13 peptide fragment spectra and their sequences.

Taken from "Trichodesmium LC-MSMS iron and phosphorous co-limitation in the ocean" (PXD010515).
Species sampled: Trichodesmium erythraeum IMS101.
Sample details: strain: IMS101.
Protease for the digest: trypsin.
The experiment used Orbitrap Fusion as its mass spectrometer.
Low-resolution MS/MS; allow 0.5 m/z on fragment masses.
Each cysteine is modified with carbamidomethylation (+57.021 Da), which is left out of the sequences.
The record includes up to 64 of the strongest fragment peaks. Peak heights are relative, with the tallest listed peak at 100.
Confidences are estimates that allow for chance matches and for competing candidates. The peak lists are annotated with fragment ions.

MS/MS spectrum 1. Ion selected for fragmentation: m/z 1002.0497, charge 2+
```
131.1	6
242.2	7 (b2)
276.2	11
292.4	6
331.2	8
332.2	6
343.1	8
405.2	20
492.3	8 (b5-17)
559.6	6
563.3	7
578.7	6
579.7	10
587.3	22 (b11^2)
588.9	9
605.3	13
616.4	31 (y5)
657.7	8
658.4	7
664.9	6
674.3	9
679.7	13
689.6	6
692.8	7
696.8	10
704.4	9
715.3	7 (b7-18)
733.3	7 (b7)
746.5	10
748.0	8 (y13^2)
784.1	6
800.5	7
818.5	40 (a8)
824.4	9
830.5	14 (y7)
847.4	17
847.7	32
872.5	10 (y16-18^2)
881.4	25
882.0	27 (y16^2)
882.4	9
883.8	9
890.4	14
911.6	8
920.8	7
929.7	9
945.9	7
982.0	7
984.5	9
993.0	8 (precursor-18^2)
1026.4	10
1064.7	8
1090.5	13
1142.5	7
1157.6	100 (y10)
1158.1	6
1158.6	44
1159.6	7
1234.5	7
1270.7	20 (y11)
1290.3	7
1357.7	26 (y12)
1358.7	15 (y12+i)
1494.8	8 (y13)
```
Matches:
1. LQPGLHSIPTEVDKEIAR	90%
Theoretical neutral mass: 2002.0847 Da; Precursor error: +0.1 ppm; Backbone bonds with an ion: 7 of 17; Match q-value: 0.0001; Measured neutral mass: 2002.085 Da

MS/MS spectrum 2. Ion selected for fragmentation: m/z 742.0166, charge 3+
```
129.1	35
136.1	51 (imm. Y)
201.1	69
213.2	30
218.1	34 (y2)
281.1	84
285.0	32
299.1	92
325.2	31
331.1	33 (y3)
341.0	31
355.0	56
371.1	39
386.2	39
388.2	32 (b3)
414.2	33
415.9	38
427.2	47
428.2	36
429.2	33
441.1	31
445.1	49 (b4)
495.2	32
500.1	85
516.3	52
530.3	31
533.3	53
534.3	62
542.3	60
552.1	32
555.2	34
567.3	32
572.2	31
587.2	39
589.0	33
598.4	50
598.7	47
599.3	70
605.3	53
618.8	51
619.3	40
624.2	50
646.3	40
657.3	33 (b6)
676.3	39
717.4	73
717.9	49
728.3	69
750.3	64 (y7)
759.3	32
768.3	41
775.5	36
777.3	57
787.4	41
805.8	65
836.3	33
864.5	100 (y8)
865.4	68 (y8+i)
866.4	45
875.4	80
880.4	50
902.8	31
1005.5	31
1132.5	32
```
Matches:
1. NSWGIVDVDDCVNGAQYLAK	90%
Theoretical neutral mass: 2223.0266 Da; Precursor error: +0.6 ppm; Backbone bonds with an ion: 7 of 19; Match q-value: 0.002; Measured neutral mass: 2223.028 Da

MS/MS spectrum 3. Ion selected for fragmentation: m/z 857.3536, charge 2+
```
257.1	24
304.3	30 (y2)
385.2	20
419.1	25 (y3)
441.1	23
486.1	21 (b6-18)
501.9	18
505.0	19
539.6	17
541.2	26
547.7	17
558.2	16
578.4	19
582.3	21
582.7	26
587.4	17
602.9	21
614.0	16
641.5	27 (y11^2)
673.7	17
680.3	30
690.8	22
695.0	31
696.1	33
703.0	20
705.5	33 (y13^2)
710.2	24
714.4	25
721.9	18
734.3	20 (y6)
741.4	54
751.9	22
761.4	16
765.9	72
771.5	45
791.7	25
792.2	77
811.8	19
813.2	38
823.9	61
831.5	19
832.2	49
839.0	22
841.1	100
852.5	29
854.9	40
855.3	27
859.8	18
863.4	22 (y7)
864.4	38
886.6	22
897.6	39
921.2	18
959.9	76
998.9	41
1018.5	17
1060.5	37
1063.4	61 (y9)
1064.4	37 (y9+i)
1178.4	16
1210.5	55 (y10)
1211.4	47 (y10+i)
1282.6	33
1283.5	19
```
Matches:
1. SGCGAAFSIEAEDDER	99%
Theoretical neutral mass: 1712.6948 Da; Precursor error: -1.3 ppm; Backbone bonds with an ion: 8 of 15; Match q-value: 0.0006; Measured neutral mass: 1712.693 Da

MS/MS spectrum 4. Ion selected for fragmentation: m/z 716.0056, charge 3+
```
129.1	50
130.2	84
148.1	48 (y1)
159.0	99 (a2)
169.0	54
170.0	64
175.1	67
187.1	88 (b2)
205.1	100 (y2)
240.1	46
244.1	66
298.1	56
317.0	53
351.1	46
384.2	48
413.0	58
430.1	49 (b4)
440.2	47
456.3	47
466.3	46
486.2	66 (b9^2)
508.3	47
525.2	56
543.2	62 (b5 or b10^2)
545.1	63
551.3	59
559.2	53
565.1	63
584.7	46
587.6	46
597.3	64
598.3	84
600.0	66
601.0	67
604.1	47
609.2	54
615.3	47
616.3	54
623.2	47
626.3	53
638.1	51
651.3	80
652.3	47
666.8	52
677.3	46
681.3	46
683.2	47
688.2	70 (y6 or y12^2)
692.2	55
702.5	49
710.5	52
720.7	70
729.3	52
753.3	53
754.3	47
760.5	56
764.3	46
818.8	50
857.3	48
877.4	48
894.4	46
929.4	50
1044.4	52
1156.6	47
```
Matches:
1. GEENLEVLSNEDEKLLEGE	90%
Theoretical neutral mass: 2144.9961 Da; Precursor error: -0.5 ppm; Backbone bonds with an ion: 5 of 18; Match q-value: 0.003; Measured neutral mass: 2144.995 Da

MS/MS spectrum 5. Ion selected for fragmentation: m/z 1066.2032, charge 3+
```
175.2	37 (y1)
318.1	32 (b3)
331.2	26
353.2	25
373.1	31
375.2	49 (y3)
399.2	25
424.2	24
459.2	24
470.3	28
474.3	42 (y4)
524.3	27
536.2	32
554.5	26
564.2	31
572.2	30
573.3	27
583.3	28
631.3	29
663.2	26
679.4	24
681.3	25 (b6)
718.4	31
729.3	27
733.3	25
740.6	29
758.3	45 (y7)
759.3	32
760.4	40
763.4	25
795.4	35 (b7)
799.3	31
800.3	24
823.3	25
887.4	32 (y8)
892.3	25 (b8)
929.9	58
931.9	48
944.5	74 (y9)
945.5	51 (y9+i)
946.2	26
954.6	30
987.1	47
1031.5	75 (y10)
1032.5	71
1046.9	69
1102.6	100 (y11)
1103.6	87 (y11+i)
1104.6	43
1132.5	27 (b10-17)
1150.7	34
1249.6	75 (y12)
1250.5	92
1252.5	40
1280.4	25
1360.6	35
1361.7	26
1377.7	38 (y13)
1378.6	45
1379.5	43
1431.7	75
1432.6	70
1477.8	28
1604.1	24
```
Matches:
1. IFGTYVNPEQLTDNQVQFASGENAVVTVR	99%
Theoretical neutral mass: 3195.5837 Da; Precursor error: +1.3 ppm; Backbone bonds with an ion: 14 of 28; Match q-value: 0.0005; Measured neutral mass: 3195.588 Da

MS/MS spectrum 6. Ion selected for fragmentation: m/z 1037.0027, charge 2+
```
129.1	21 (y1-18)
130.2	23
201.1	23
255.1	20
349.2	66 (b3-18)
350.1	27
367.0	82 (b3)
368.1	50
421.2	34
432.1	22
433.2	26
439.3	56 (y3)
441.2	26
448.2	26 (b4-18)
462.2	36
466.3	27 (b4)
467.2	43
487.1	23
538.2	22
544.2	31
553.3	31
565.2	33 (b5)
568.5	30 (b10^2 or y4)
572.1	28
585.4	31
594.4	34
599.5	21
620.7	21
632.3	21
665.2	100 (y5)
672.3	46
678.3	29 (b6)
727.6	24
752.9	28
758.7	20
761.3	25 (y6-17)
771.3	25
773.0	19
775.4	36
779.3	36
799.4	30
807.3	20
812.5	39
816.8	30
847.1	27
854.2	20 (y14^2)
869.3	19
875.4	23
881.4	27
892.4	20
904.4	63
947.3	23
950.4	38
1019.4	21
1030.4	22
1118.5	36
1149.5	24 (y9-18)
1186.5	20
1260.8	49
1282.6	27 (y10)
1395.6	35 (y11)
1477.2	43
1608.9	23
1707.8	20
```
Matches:
1. NDHVVLIDQTCLPEEYK	99%
Theoretical neutral mass: 2071.9885 Da; Precursor error: +1.2 ppm; Backbone bonds with an ion: 7 of 16; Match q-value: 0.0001; Measured neutral mass: 2071.991 Da

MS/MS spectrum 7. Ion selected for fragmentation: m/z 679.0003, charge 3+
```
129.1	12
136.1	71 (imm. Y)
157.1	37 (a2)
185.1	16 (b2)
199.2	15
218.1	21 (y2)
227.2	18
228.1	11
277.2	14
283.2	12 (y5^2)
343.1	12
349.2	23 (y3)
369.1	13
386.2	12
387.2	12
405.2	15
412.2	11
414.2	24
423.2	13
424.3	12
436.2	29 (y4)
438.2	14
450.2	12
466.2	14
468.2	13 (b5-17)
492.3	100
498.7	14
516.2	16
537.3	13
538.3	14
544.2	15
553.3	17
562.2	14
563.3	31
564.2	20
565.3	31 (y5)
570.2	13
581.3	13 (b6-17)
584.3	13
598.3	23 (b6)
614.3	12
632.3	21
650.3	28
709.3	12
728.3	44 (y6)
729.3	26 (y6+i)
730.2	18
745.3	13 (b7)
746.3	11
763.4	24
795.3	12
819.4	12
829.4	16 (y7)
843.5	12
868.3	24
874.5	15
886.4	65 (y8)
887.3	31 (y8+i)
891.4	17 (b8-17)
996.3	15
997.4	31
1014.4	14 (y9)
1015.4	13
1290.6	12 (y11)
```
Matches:
1. ALADNLFYLQGTYESMAK	99%
Theoretical neutral mass: 2033.9768 Da; Precursor error: +1.1 ppm; Backbone bonds with an ion: 11 of 17; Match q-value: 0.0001; Measured neutral mass: 2033.979 Da

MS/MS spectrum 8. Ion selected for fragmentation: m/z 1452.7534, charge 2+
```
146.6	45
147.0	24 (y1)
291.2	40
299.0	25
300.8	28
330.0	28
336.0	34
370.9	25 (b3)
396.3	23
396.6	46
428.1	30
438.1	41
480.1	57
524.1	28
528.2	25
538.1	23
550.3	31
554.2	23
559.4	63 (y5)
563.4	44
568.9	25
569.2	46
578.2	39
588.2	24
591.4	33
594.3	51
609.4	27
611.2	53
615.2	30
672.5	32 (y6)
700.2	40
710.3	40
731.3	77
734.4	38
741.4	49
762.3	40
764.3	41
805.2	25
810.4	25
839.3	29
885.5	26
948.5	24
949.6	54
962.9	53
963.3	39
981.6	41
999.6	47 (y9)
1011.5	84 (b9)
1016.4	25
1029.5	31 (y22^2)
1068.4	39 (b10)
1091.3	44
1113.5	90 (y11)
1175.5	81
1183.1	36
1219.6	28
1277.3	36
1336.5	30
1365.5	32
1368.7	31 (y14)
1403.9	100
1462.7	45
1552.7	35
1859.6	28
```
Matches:
1. EIQATASFYGAGIAVGTPGGGEPTITLTPK	90%
Theoretical neutral mass: 2903.4917 Da; Precursor error: +0.2 ppm; Backbone bonds with an ion: 10 of 29; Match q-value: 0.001; Measured neutral mass: 2903.492 Da

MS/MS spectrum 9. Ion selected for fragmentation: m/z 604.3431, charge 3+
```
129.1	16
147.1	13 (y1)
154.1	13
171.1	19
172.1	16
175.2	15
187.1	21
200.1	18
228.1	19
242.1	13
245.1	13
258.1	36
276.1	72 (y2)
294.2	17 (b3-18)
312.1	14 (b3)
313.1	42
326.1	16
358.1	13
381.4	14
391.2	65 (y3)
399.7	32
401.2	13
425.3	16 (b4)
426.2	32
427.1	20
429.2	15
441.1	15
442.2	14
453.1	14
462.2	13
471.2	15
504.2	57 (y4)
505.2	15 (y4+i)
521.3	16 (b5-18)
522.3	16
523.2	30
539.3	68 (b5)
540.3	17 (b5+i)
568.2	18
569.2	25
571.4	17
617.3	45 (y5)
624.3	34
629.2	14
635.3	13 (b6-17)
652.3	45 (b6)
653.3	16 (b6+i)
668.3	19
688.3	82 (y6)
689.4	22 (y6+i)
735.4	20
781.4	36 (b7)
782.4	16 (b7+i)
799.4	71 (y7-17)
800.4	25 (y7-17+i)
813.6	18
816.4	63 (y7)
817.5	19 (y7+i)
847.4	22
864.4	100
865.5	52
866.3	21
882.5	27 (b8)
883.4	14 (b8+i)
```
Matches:
1. LPTLNIETIQAIIDEK	99%
Theoretical neutral mass: 1810.0088 Da; Precursor error: -0.7 ppm; Backbone bonds with an ion: 13 of 15; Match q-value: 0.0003; Measured neutral mass: 1810.007 Da

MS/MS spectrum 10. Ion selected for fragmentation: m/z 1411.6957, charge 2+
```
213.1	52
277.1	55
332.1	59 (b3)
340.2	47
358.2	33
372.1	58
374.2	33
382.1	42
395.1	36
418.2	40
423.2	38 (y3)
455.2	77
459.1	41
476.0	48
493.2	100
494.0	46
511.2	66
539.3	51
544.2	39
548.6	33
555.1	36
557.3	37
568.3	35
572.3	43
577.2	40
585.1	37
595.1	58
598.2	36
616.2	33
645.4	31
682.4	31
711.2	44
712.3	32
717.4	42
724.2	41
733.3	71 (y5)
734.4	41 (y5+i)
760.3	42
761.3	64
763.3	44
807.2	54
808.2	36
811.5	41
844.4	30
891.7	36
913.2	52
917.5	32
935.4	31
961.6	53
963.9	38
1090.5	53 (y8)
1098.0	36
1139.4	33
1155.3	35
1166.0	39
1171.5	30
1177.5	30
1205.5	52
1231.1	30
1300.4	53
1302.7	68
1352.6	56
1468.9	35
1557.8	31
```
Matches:
1. AIM[Oxidation]ETDFPIVNSSTPLEDIFYLYK	90%
Theoretical neutral mass: 2821.3772 Da; Precursor error: -0.1 ppm; Backbone bonds with an ion: 4 of 23; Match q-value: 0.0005; Measured neutral mass: 2821.377 Da

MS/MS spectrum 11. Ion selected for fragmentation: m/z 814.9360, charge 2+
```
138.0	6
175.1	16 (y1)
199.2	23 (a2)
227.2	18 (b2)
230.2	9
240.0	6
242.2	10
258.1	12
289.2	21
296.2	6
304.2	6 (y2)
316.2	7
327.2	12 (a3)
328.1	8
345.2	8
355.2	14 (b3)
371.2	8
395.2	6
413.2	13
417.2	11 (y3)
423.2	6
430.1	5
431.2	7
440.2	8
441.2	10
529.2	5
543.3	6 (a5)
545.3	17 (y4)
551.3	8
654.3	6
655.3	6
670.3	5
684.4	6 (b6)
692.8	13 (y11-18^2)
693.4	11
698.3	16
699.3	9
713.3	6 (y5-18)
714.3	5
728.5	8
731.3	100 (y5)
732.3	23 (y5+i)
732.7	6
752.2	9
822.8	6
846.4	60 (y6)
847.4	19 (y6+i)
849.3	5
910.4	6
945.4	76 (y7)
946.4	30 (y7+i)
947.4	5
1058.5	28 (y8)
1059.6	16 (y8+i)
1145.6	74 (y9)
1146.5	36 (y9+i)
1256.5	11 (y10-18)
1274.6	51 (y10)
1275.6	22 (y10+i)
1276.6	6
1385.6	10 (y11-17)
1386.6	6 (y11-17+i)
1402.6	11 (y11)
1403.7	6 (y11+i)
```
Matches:
1. LLQESIVDWQIER	99%
Theoretical neutral mass: 1627.8570 Da; Precursor error: +0.3 ppm; Backbone bonds with an ion: 11 of 12; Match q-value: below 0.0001; Measured neutral mass: 1627.857 Da

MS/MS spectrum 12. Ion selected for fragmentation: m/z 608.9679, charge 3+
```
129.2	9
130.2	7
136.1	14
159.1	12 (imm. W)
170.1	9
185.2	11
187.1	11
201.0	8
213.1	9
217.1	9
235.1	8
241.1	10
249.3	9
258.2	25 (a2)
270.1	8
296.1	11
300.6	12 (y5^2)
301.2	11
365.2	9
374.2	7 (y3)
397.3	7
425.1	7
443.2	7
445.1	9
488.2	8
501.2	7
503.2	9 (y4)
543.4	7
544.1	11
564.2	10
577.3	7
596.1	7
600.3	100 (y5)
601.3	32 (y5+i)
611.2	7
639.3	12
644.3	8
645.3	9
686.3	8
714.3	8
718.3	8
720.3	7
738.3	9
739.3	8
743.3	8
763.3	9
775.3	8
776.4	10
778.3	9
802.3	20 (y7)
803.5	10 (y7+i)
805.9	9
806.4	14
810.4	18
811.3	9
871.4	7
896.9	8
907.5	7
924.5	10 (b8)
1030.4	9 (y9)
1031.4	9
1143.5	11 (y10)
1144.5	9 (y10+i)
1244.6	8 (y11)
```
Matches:
1. WVSAHTIEVSDPEQAR	99%
Theoretical neutral mass: 1823.8802 Da; Precursor error: +0.9 ppm; Backbone bonds with an ion: 8 of 15; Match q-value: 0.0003; Measured neutral mass: 1823.882 Da

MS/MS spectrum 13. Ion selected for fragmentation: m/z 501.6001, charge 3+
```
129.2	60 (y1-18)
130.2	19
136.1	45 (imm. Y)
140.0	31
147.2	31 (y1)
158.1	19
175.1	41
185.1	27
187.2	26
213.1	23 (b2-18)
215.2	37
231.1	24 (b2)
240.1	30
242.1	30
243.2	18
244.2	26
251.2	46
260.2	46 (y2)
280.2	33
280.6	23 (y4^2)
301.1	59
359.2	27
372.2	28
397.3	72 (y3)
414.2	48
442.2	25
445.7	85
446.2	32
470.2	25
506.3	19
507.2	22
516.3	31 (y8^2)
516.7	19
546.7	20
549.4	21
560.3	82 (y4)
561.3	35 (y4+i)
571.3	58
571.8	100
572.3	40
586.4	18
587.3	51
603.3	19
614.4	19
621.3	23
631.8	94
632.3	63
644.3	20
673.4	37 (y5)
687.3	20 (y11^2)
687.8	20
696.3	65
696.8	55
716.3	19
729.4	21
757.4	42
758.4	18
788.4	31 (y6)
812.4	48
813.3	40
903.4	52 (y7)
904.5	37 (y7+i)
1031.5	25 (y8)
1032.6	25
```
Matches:
1. ETIQKDDLYHLK	99%
Theoretical neutral mass: 1501.7777 Da; Precursor error: +0.5 ppm; Backbone bonds with an ion: 10 of 11; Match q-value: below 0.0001; Measured neutral mass: 1501.778 Da